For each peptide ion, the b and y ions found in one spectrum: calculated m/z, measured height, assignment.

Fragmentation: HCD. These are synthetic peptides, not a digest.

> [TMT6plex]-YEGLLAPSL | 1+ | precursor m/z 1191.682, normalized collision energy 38
1) 219.134,30 <y2>
2) 316.187,80 <y3>
3) 387.224,10 <y4>
4) 393.234,230 <b1>
5) 522.276,310 <b2>
6) 579.298,750 <b3>
7) 692.382,1000 <b4>
8) 805.466,510 <b5>
9) 876.503,150 <b6>

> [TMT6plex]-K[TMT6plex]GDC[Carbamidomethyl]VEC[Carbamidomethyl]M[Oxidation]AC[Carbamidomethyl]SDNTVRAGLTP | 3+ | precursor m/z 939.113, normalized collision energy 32
1) 116.071,400 <y1>
2) 217.118,340 <y2>
3) 294.218,50 <b1++>
4) 380.242,1000 <b3++>
5) 460.257,270 <b4++>
6) 509.791,320 <b5++>
7) 574.313,750 <b6++>
8) 587.428,140 <b1>
9) 614.362,180 <y6>
10) 654.328,680 <b7++>
11) 713.430,90 <y7>
12) 727.846,380 <b8++>
13) 759.477,120 <b3>
14) 763.364,320 <b9++>
15) 814.478,110 <y8>
16) 843.380,140 <b10++>
17) 928.521,380 <y9>
18) 944.409,180 <b12++>
19) 1018.576,90 <b5>
20) 1043.548,140 <y10>
21) 1130.580,370 <y11>
22) 1147.618,180 <b6>
23) 1290.611,350 <y12>
24) 1300.110,100 <b19++>
25) 1361.648,220 <y13>

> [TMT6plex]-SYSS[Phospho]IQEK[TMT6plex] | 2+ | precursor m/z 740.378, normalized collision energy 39
1) 317.202,780 <b1>
2) 376.276,1000 <y1>
3) 480.266,520 <b2>
4) 505.318,400 <y2>
5) 567.298,380 <b3>
6) 633.377,410 <y3>
7) 746.461,180 <y4>

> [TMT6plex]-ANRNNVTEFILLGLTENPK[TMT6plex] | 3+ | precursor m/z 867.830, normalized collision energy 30
1) 376.276,375 <y1>
2) 473.328,875 <y2>
3) 564.802,125 <b8++>
4) 587.371,250 <y3>
5) 638.336,375 <b9++>
6) 694.878,750 <b10++>
7) 716.414,250 <y4>
8) 751.420,1000 <b11++>
9) 807.962,625 <b12++>
10) 817.462,500 <y5>
11) 836.473,875 <b13++>
12) 893.015,250 <b14++>
13) 930.546,125 <y6>
14) 943.539,125 <b15++>
15) 987.567,625 <y7>
16) 1065.081,250 <b17++>
17) 1100.651,250 <y8>

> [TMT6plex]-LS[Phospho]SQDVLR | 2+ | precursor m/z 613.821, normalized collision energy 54
1) 175.119,1000 <y1>
2) 288.203,110 <y2>
3) 343.254,250 <b1>
4) 387.271,440 <y3>
5) 502.298,30 <y4>
6) 630.357,20 <y5>
7) 717.389,10 <y6>

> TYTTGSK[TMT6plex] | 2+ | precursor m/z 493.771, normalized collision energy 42
1) 265.118,360 <b2>
2) 366.166,40 <b3>
3) 376.276,340 <y1>
4) 463.308,430 <y2>
5) 520.329,1000 <y3>
6) 621.377,560 <y4>
7) 722.425,520 <y5>

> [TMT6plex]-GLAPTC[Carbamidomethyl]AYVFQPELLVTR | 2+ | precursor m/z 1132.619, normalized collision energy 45
1) 175.119,240 <y1>
2) 276.167,60 <y2>
3) 287.192,1000 <b1>
4) 400.276,860 <b2>
5) 471.313,530 <b3>
6) 488.319,60 <y4>
7) 568.366,20 <b4>
8) 601.403,170 <y5>
9) 669.413,70 <b5>
10) 730.446,10 <y6>
11) 827.499,140 <y7>
12) 829.444,130 <b6>
13) 900.481,220 <b7>
14) 955.557,30 <y8>
15) 1063.544,140 <b8>
16) 1102.625,70 <y9>
17) 1162.613,50 <b9>
18) 1201.694,40 <y10>
19) 1309.681,20 <b10>
20) 1364.757,30 <y11>
21) 1435.794,30 <y12>
22) 1437.740,10 <b11>
23) 1595.825,20 <y13>
24) 1793.925,20 <y15>

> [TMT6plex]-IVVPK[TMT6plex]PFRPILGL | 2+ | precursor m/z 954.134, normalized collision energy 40
1) 132.102,10 <y1>
2) 302.207,20 <y3>
3) 343.254,1000 <b1>
4) 442.323,920 <b2>
5) 512.344,60 <y5>
6) 541.391,310 <b3>
7) 668.445,50 <y6>
8) 683.942,140 <y10++>
9) 698.466,60 <b8++>
10) 733.476,40 <y11++>
11) 803.534,20 <b10++>
12) 815.514,10 <y7>
13) 912.567,160 <y8>
14) 1269.824,30 <y9>
15) 1366.877,400 <y10>
16) 1465.946,120 <y11>
17) 1565.014,140 <y12>

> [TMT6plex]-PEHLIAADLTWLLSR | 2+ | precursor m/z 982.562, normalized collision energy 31
1) 175.119,290 <y1>
2) 262.151,70 <y2>
3) 327.223,40 <b1>
4) 375.235,90 <y3>
5) 456.266,920 <b2>
6) 481.287,30 <b7++>
7) 488.319,100 <y4>
8) 538.801,170 <b8++>
9) 593.324,800 <b3>
10) 595.343,110 <b9++>
11) 645.866,370 <b10++>
12) 674.398,140 <y5>
13) 706.409,890 <b4>
14) 738.906,80 <b11++>
15) 754.933,40 <y13++>
16) 775.446,60 <y6>
17) 795.448,120 <b12++>
18) 819.493,530 <b5>
19) 888.530,1000 <y7>
20) 890.530,300 <b6>
21) 895.506,50 <b14++>
22) 961.567,230 <b7>
23) 1003.557,120 <y8>
24) 1074.594,220 <y9>
25) 1076.594,560 <b8>
26) 1145.631,470 <y10>
27) 1189.678,70 <b9>
28) 1258.715,420 <y11>
29) 1290.725,60 <b10>
30) 1371.799,220 <y12>
31) 1508.858,210 <y13>

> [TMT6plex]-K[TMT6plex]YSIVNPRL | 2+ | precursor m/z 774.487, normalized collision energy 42
1) 385.256,770 <y3>
2) 475.807,1000 <b4++>
3) 499.299,203 <y4>
4) 525.342,703 <b5++>
5) 582.363,932 <b6++>
6) 587.428,716 <b1>
7) 598.367,243 <y5>
8) 630.889,68 <b7++>
9) 708.940,54 <b8++>
10) 711.451,68 <y6>
11) 750.491,243 <b2>
12) 798.483,149 <y7>
13) 837.523,608 <b3>
14) 950.608,486 <b4>
15) 961.547,351 <y8>
16) 1049.676,257 <b5>
17) 1163.719,365 <b6>

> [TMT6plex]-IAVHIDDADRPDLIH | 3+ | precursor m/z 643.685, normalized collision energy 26
1) 156.077,1000 <y1>
2) 269.161,57 <y2>
3) 325.713,161 <b4++>
4) 343.254,34 <b1>
5) 375.716,57 <y6++>
6) 382.245,69 <y3>
7) 414.291,34 <b2>
8) 439.768,69 <b6++>
9) 468.749,57 <y8++>
10) 497.282,57 <b7++>
11) 513.360,138 <b3>
12) 526.262,69 <y9++>
13) 532.801,11 <b8++>
14) 590.314,23 <b9++>
15) 594.325,23 <y5>
16) 640.318,46 <y11++>
17) 650.419,69 <b4>
18) 668.365,57 <b10++>
19) 708.847,11 <y12++>
20) 750.426,23 <y6>
21) 774.404,241 <b12++>
22) 830.946,276 <b13++>
23) 865.453,11 <y7>
24) 878.530,46 <b6>
25) 887.488,632 <b14++>
26) 936.490,11 <y8>
27) 993.557,34 <b7>
28) 1051.517,23 <y9>
29) 1166.544,57 <y10>
30) 1179.621,23 <b9>
31) 1279.628,23 <y11>

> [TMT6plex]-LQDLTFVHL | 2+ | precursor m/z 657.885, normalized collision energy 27
1) 269.161,1000 <y2>
2) 343.254,30 <b1>
3) 368.229,120 <y3>
4) 471.313,10 <b2>
5) 515.298,40 <y4>
6) 586.340,170 <b3>
7) 592.337,690 <b8++>
8) 616.345,20 <y5>
9) 699.424,50 <b4>
10) 729.429,60 <y6>
11) 800.472,160 <b5>
12) 947.540,330 <b6>
13) 1046.608,780 <b7>